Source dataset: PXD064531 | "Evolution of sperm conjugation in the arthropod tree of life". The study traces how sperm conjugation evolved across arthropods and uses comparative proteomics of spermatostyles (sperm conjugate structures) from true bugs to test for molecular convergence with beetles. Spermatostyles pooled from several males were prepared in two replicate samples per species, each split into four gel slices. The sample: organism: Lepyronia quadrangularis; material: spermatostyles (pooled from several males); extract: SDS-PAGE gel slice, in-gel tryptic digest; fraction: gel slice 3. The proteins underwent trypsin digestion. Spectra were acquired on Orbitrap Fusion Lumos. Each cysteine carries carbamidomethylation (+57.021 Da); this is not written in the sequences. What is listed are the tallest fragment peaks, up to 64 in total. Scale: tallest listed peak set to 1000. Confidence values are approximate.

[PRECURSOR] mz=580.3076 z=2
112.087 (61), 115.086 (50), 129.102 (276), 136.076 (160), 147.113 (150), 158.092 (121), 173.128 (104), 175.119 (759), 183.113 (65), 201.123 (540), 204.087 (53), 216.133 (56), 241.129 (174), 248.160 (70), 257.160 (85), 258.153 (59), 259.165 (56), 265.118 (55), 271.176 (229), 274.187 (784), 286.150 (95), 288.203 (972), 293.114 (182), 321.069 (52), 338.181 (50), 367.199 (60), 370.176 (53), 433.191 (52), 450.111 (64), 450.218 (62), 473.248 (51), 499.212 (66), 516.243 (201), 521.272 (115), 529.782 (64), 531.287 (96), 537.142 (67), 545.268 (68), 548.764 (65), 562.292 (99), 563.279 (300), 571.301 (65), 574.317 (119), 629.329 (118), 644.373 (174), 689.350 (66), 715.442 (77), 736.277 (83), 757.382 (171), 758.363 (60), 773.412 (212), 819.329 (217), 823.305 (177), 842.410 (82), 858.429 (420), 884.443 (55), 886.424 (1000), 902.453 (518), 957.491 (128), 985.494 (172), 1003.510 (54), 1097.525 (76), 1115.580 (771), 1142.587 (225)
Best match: not identified
Neutral mass: 1158.601 Da